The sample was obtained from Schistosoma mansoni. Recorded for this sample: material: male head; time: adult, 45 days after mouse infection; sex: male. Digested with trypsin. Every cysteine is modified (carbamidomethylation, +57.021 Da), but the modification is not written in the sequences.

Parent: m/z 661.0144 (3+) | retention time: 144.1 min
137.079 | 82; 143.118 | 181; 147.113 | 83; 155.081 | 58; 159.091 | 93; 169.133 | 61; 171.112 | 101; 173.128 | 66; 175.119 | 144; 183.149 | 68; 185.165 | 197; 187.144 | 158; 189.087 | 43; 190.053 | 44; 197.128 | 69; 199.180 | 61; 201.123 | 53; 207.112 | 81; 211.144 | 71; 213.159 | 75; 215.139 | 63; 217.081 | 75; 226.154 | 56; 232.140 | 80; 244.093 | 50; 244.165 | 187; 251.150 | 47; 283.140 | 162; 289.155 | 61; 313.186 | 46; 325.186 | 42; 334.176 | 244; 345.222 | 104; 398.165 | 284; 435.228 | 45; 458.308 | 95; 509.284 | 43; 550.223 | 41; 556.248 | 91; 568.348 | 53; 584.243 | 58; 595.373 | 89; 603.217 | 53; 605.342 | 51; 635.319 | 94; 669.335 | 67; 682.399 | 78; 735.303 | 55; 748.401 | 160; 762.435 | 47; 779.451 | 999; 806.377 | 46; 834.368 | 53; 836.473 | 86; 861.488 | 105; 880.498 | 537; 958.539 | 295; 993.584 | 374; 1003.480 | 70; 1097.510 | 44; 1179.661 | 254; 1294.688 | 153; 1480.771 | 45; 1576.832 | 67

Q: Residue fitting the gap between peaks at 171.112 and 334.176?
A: Gap: 163.064 | Match: tyrosine (Y) | Residue mass: 163.063

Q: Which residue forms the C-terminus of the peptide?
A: R = arginine.

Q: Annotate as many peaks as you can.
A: 175.119 = y1 +R, 232.140 = y2 +G, 345.222 = y3 +I, 458.308 = y4 +L, 595.373 = y5 +H, 682.399 = y6 +S, 779.451 = y7 +P, 880.498 = y8 +T, 993.584 = y9 +L, 1179.661 = y10 +W, 1294.688 = y11 +D, 1576.832 = y14 +PGQ, 171.112 = b2 +GL, 334.176 = b3 +Y, 669.335 = b7-H2O, 143.118 = a2, 155.081 = int. PG, 187.144 = int. LT-CO, 197.128 = int. LT-H2O, 215.139 = int. LT, 244.093 = int. QD, 251.150 = int. HL, 283.140 = int. PGQ, 398.165 = int. PGQD, 584.243 = int. PGQDW, 605.342 = int. PSHLIG, 159.091 = W immonium

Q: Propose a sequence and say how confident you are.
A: GLYAPGQDWLTPSHLIGR
Estimated confidence: firm, 99%

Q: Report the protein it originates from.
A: Signal peptidase complex catalytic subunit SEC11 (G4VN62), residues 126 to 143.